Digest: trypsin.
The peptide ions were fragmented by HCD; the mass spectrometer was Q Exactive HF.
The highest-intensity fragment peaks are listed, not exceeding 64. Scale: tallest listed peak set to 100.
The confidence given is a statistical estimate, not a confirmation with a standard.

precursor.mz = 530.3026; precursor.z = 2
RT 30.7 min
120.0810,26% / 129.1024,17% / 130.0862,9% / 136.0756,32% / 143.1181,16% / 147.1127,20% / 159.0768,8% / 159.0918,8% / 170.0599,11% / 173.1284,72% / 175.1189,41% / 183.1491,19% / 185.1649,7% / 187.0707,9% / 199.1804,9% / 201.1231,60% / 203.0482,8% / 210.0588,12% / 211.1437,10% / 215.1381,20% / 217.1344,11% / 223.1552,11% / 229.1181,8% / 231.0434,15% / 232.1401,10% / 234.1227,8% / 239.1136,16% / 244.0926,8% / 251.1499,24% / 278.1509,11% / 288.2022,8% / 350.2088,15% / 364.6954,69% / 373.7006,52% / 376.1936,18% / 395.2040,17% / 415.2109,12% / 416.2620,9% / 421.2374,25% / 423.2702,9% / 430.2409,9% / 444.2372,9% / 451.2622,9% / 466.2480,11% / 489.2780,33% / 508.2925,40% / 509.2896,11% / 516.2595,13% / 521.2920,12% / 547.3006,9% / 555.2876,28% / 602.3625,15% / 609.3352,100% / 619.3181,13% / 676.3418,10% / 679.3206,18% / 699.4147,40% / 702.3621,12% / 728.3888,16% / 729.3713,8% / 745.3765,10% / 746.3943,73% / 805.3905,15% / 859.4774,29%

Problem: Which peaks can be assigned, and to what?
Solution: 175.1189: y1, 232.1401: y2, 395.2040: y3, 508.2925: y4, 609.3352: y5, 746.3943: y6, 373.7006: y6++, 859.4774: y7, 430.2409: y7++, 201.1231: b2, 451.2622: b4, 728.3888: y6-H2O, 729.3713: y6-NH3, 364.6954: y6-H2O++, 421.2374: y7-H2O++, 217.1344: b4-H2O++, 173.1284: a2, 423.2702: a4, 521.2920: precursor-H2O++, 215.1381: internal TL, 223.1552: internal LH-CO, 239.1136: internal HT, 251.1499: internal LH, 136.0756: Imm-Y

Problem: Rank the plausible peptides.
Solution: SLLHTLYGR
How sure: 99%

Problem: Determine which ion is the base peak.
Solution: The ion y5 accounts for m/z 609.3352: the last 5 residues (TLYGR), charge 1+.

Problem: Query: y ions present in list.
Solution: y1, y2, y3, y4, y5, y6 and y7.

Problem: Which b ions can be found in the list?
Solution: b2 and b4.

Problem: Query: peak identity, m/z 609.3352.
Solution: m/z 609.3352 is y5: the last 5 residues (TLYGR), charge 1+.